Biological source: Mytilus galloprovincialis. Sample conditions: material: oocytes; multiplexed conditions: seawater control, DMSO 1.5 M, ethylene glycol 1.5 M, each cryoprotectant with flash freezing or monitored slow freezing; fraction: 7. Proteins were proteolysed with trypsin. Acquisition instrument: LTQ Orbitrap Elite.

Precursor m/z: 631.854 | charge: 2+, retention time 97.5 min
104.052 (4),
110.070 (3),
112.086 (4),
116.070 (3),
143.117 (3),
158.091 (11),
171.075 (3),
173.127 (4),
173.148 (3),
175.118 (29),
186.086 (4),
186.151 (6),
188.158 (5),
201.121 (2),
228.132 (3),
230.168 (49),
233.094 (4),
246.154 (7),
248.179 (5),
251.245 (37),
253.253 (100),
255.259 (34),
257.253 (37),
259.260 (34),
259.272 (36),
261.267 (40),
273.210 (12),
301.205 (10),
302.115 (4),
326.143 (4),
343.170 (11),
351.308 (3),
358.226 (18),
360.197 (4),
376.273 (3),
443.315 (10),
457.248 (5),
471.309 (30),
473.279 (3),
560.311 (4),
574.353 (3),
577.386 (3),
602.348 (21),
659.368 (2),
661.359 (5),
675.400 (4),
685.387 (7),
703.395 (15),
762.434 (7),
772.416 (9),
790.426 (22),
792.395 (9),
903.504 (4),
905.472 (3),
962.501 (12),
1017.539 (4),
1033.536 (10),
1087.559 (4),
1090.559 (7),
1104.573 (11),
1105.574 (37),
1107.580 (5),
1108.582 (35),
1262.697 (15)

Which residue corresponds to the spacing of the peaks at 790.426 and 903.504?
The gap amounts to 113.078; the matching residue is leucine or isoleucine (L/I) at residue mass 113.084.

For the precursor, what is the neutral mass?
1261.693 Da, calculated as (m/z − 1.00728) × 2.

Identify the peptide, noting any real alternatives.
1. (+229.16)-AGIMTSLNAR (secure)

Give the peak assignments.
intact tag 230.168
b3 471.309
y1 175.118
b6 790.426
b4 602.348
b2 358.226
precursor 1262.697
b5 703.395
y9 962.501
a1 273.210
y1-NH3 158.091
y3-NH3 343.170
b1 301.205
a3 443.315
b6-H2O 772.416
y7 792.395
a6 762.434
b5-H2O 685.387
y2 246.154
y6 661.359
Imm-M 104.052
y3 360.197
b7 903.504
Imm-R-NH3 112.086
y5 560.311
a5 675.400
y4 473.279
y8 905.472
a4 574.353

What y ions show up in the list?
y1, y2, y3, y4, y5, y6, y7, y8 and y9.